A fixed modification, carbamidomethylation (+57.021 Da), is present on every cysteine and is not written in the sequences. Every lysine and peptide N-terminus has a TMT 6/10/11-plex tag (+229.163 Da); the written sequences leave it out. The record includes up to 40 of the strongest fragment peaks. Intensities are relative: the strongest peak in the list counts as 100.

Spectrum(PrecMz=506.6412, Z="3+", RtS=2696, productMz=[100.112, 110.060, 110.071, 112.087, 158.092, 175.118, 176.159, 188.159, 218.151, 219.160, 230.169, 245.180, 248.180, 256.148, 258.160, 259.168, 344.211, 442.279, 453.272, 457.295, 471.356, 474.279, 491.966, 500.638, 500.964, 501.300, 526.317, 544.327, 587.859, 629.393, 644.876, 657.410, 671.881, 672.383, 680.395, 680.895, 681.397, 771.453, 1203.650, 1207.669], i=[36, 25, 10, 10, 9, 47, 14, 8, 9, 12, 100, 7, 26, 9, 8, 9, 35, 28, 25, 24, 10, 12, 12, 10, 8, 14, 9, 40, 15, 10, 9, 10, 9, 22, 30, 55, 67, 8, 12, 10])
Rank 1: NLSLNTNKR
Probability correct: 99%
Other candidates: none
Error: -4.8 ppm | Share of listed intensity explained: 42% | Observed mass: 1516.902 Da
Peak labels:
m/z 112.09: imm. R-NH3
m/z 158.09: y(1)-NH3
m/z 175.12: y(1)
m/z 230.17: intact tag
m/z 344.21: b(1)
m/z 457.30: b(2)
m/z 500.64: precursor-H2O³⁺
m/z 500.96: precursor-NH3³⁺
m/z 501.30: precursor-NH3³⁺+i
m/z 526.32: b(3)-H2O
m/z 544.33: b(3)
m/z 587.86: y(8)²⁺
m/z 629.39: y(3)-NH3
m/z 657.41: b(4)
m/z 771.45: b(5)

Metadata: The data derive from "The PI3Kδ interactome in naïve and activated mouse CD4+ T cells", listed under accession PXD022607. Sample species: Mus musculus. Experimental condition: material: CD4+ T cell blasts; extract: streptavidin affinity purification; mixed: p110δ-AviTag vs control pull-down, unstimulated vs TCR-stimulated. Enzyme used for proteolysis: trypsin. How were the spectra acquired? On Q Exactive Plus, using HCD.